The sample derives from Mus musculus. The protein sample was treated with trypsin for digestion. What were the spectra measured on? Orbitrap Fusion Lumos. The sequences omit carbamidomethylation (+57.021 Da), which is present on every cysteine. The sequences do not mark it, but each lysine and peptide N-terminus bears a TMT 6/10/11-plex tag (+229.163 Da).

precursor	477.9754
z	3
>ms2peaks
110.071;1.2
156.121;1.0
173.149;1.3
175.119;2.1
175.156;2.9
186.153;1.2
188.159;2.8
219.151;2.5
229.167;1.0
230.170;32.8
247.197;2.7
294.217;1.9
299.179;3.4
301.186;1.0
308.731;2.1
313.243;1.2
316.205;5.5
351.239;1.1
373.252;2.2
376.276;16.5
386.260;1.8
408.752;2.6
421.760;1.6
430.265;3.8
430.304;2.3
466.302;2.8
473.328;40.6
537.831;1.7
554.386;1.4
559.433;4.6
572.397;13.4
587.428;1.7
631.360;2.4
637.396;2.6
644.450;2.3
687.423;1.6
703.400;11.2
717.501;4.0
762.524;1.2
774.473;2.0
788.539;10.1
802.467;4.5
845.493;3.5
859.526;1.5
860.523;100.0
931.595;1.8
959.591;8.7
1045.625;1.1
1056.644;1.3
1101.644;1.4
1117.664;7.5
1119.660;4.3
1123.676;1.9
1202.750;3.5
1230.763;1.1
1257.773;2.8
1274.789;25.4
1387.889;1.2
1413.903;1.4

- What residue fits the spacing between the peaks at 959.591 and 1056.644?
  The peaks are 97.053 apart, matching proline (P) with residue mass 97.053.

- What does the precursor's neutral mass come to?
  First m/z − 1.00728, then × 3: 1430.904 Da.

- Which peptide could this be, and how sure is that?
  KGTDVPK, 0.99

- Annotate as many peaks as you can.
  376.276 y1 | 473.328 y2 | 572.397 y3 | 687.423 y4 | 845.493 y6 | 587.428 b1 | 294.217 b1^2+ | 644.450 b2 | 373.252 b3^2+ | 860.523 b4 | 959.591 b5 | 1056.644 b6 | 554.386 y3-H2O | 421.760 b4-H2O^2+ | 559.433 a1 | 717.501 a3 | 931.595 a5 | 230.170 cleaved tag

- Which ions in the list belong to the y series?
  y1, y2, y3, y4 and y6.

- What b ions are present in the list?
  b1, b2, b3, b4, b5 and b6.

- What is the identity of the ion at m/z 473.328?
  The ion y2 accounts for m/z 473.328: the last 2 residues (PK), charge 1+.